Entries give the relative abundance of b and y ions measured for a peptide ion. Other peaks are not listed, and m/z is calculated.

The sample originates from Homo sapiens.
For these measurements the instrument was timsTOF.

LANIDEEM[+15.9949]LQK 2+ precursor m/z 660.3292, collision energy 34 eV
• 275.171[82.1] y2
• 299.171[61.3] b3
• 535.291[62.3] y4
• 656.325[30.2] b6
• 664.333[74.5] y5
• 785.368[100.0] b7
• 793.376[36.8] y6
• 908.403[81.2] y7
• 932.403[57.6] b8
• 1021.487[43.4] y8
• 1135.530[31.1] y9

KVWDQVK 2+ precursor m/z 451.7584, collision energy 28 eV
• 228.171[26.1] b2
• 246.181[30.0] y2
• 374.240[14.6] y3
• 414.250[26.8] b3
• 489.267[56.8] y4
• 529.277[28.6] b4
• 657.336[26.1] b5
• 675.346[100.0] y5
• 756.404[47.0] b6
• 774.414[84.3] y6

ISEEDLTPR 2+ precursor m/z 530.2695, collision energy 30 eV
• 201.123[100.0] b2
• 272.172[66.7] y2
• 373.219[43.8] y3
• 486.303[90.6] y4
• 601.330[86.5] y5
• 730.373[64.6] y6
• 859.416[83.3] y7
• 946.448[59.4] y8

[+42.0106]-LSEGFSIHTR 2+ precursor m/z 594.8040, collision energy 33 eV
• 243.134[32.8] b2
• 276.167[38.0] y2
• 372.177[29.2] b3
• 413.226[32.1] y3
• 429.198[29.9] b4
• 526.310[26.6] y4
• 576.266[17.9] b5
• 613.342[52.5] y5
• 760.410[45.6] y6
• 817.432[100.0] y7
• 913.441[15.3] b8
• 946.474[64.6] y8
• 1033.506[20.4] y9

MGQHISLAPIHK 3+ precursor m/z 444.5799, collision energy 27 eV
• 397.256[69.0] y3
• 454.187[82.1] b4
• 494.309[65.5] y4
• 508.306[63.1] y9++
• 565.346[81.0] y5
• 593.313[38.1] b11++
• 600.846[97.6] y11++
• 654.303[54.8] b6
• 678.430[84.5] y6
• 765.462[50.0] y7
• 767.387[57.1] b7
• 838.424[63.1] b8
• 878.546[100.0] y8
• 1015.605[42.8] y9
• 1048.561[75.0] b10